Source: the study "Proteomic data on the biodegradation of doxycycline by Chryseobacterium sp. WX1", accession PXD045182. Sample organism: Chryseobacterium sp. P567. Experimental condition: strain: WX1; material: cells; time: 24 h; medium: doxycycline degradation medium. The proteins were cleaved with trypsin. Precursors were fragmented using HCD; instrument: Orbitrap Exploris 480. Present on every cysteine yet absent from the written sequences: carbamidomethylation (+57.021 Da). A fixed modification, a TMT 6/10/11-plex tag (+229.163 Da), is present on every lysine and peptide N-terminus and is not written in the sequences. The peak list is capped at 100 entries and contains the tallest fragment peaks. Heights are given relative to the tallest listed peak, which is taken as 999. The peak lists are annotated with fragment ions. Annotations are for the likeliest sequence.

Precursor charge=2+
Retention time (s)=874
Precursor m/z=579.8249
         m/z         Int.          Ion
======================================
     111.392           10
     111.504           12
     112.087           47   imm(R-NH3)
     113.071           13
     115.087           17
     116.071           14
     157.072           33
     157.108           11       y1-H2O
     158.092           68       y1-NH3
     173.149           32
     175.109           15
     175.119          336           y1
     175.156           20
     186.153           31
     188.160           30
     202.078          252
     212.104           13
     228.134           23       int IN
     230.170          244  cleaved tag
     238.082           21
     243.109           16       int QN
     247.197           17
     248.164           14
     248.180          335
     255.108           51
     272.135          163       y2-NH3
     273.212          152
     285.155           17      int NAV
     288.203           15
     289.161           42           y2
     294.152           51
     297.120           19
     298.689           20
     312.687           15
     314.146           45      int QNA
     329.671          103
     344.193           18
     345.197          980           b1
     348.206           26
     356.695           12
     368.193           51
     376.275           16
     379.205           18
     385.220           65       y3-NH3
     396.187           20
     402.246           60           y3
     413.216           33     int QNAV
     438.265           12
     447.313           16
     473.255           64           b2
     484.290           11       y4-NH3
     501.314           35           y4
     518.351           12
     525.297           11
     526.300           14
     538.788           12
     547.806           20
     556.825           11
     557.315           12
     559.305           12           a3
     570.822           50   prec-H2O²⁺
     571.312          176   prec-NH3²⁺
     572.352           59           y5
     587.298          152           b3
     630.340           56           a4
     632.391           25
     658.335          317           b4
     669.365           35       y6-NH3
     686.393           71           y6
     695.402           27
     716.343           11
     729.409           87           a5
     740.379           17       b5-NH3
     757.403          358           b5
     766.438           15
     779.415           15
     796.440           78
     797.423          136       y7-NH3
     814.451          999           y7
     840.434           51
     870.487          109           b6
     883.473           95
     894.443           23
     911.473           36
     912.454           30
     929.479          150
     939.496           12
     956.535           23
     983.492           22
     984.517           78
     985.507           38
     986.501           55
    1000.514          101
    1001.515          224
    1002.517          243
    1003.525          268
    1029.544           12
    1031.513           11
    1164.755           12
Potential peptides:
1) N(+0.98)QNAVINR - 99%
PTMs: deamidation on N1
Elemental formula: C45[13C]4H84N15[15N]O16
Precursor error: -0.3 ppm
Bond coverage: 7 of 7
Measured neutral mass: 1157.635 Da
Order not shown by the fragments: none